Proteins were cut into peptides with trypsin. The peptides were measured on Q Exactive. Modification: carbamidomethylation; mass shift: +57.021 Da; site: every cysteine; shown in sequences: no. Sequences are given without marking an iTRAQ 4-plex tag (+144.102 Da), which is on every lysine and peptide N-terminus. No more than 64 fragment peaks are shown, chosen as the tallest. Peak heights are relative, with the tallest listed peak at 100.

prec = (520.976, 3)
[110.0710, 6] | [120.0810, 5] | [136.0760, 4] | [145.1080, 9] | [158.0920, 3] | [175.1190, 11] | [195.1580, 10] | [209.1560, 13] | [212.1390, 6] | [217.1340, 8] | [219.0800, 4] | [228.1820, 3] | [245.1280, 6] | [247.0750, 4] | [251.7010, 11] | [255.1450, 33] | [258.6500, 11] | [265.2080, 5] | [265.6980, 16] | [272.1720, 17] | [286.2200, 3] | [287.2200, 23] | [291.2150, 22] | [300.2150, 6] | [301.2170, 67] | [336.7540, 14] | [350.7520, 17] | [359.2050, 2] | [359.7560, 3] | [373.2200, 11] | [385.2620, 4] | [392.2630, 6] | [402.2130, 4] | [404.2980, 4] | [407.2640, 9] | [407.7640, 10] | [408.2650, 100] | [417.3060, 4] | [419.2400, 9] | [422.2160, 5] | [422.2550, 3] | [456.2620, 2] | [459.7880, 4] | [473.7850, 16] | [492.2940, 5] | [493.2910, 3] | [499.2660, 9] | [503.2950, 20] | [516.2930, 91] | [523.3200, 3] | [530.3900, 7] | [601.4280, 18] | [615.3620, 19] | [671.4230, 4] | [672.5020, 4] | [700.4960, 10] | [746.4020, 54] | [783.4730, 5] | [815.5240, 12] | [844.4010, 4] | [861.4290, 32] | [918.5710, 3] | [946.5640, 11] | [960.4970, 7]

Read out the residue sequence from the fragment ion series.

A neutral mass of 1559.906 Da follows from the precursor at m/z 520.976 with charge 3+.

Take water plus a proton (19.018) as the start and read the y series from the C-terminus:
y1 175.1190: +156.1012 = R
y2 272.1720: +97.0530 = P
y3 419.2400: +147.0680 = F
y4 516.2930: +97.0530 = P
y5 615.3620: +99.0690 = V
y6 746.4020: +131.0400 = M
y7 861.4290: +115.0270 = perhaps D
y8 960.4970: +99.0680 = V
What remains between the final y ion and the whole peptide (MH+)? 600.42 = an unassigned stretch

Take a proton (1.007) as the start and read the b series from the N-terminus:
b1 417.3060: +416.2987 = K(+144.10) with the terminal +144.10
b2 530.3900: +113.0840 = L/I
b3 601.4280: +71.0380 = A
b4 700.4960: +99.0680 = V
b5 815.5240: +115.0280 = perhaps D
b6 946.5640: +131.0400 = M

Partial sequence: KLAV{115.0280}MVPFPR. Each L may be isoleucine.

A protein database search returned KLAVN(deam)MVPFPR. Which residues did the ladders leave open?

N(deam) accounts for the 115.0280 gap (calc. 115.027).
Total: 1559.910 Da calculated, 1559.906 Da from the precursor.

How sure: confident, 99%
Ions assigned: y1 175.1190 | y2 272.1720 | y3 419.2400 | y4 516.2930 | y4++ 258.6500 | y5 615.3620 | y6 746.4020 | y7 861.4290 | y8 960.4970 | b1 417.3060 | b1++ 209.1560 | b2 530.3900 | b2++ 265.6980 | b3 601.4280 | b3++ 301.2170 | b4 700.4960 | b4++ 350.7520 | b5 815.5240 | b5++ 408.2650 | b6 946.5640 | b6++ 473.7850 | b7++ 523.3200 | y1-NH3 158.0920 | y2-NH3 255.1450 | y3-NH3 402.2130 | y4-NH3 499.2660 | y7-NH3 844.4010 | a4 672.5020 | a6 918.5710 | PF-CO internal 217.1340 | N(deam)M-CO internal 219.0800 | PF internal 245.1280 | N(deam)M internal 247.0750 | immonium F 120.0810 | cleaved tag 145.1080